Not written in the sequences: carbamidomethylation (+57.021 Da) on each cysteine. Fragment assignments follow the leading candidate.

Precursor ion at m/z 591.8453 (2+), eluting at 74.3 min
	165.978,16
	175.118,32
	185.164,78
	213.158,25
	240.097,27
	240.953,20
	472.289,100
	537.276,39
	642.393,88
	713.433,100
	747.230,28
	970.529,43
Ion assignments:
175.118: y1 +R
472.289: y4 +PVT
642.393: y6 +GL
713.433: y7 +A
970.529: y9 +EQ
213.158: b2 +VL
185.164: a2
Ranked matches:
1) VLEQAGLPVTR [99%]
Modifications: none
Elemental formula: C52H91N15O16
Precursor mass error: -0.7 ppm
Explained intensity: 78%
Backbone bonds with an ion: 5 of 10
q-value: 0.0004
Observed mass: 1181.676 Da
Order not fixed by the main ion series: V1-L2, E3-Q4, G6-L7, P8-T10

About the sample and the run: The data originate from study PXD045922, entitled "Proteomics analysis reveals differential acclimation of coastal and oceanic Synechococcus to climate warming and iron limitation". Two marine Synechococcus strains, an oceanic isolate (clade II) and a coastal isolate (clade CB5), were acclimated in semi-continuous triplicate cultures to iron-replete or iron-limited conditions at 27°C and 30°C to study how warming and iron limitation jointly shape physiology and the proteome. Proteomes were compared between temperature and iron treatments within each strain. The sample: organism: Synechococcus sp; material: cells; medium: Aquil synthetic seawater. Cleavage enzyme: trypsin. Acquisition instrument: Q Exactive.